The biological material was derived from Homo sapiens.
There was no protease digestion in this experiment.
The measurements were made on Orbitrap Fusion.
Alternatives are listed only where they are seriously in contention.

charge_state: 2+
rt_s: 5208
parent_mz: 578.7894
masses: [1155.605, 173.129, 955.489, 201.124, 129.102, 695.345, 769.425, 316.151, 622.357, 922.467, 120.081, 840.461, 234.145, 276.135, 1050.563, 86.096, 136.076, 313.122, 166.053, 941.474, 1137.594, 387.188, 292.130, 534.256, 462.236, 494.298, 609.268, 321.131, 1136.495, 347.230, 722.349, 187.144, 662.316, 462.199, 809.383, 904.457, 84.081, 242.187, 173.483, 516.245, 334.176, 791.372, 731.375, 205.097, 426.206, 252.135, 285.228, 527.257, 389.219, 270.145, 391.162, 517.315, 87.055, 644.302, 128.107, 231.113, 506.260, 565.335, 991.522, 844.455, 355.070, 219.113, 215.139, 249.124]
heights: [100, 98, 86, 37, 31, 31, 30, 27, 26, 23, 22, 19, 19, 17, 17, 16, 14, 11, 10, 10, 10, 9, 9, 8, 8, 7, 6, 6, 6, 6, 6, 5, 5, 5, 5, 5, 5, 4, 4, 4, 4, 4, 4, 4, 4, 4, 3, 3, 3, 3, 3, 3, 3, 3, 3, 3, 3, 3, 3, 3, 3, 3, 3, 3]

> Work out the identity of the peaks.
166.053  y1 +M[+15.9949]
313.122  y2 +F
426.206  y3 +I
527.257  y4 +T
695.345  y6 +PA
334.176  b3 +GLY
462.236  b4 +Q
731.375  b7 +PAT
844.455  b8 +I
991.522  b9 +F
249.124  y2-CH4SO
86.096  imm(L/I)
120.081  imm(F)
136.076  imm(Y)

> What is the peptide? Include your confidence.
{"GLYQPATIFM[+15.9949]": "almost certain"}
Probable co-eluting peptide: SLDAFGAFLKS, 2+, precursor 578.31. Ions: b2 201.124, y2 234.145, b3 316.151, y3 347.230, b4 387.188, y4 494.298, b5 534.256, y5 565.335, y6 622.357, b7 662.316, y7 769.425, b8 809.383, y8 840.461, b9 922.467, y9 955.489, b10 1050.563